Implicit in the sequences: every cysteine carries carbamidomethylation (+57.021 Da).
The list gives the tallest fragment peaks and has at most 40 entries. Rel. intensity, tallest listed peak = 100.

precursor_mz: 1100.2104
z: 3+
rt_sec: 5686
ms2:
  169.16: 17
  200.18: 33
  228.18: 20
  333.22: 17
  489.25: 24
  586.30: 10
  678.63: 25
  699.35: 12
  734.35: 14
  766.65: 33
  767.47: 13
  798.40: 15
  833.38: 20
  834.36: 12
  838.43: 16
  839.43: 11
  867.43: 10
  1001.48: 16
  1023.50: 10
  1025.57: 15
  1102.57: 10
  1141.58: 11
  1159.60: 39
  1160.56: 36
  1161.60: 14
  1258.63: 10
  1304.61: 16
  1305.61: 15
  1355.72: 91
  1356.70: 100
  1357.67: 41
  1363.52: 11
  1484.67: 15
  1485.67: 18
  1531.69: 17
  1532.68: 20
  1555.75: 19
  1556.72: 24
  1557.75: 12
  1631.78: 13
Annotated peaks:
mz,ion
333.22,y2 +WK
489.25,y4 +GV
838.43,y7 +SFD
1001.48,y8 +Y
1102.57,y9 +T
1159.60,y10 +G
1258.63,y11 +V
1355.72,y12 +P
678.63,y12++
1484.67,y13 +E
1555.75,y14 +A
867.43,y23+++
1356.70,y24++ +I
228.18,b2 +NI
586.30,b5 +NED
699.35,b6 +I
798.40,b7 +V
1025.57,b9 +KV
1531.69,b13
766.65,b13++
734.35,y6-NH3
1141.58,y10-H2O
200.18,a2
839.43,y7 isotope
1160.56,y10 isotope
1485.67,y13 isotope
1532.68,b13 isotope
Candidates, best first:
1) NINEDIVKVDFEDVIAEPVGTYSFDGVWK, firm
Precursor mass error: +0.4 ppm
Residues whose order the peaks leave open: N1-I2, N3-D5, K8-V9, D10-D13, V14-I15, S23-D25, G26-V27, W28-K29

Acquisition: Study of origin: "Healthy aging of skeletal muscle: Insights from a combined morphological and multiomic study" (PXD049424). Species of origin: Homo sapiens. Sample conditions: material: skeletal muscle biopsy; clinical group: healthy (no neuromuscular disorder); extract: whole tissue protein lysate, tryptic digest. Proteins were cut into peptides with trypsin. The instrument was Orbitrap Fusion Lumos, and the fragmentation method was HCD. Expect fragment mass errors of up to 0.5 m/z.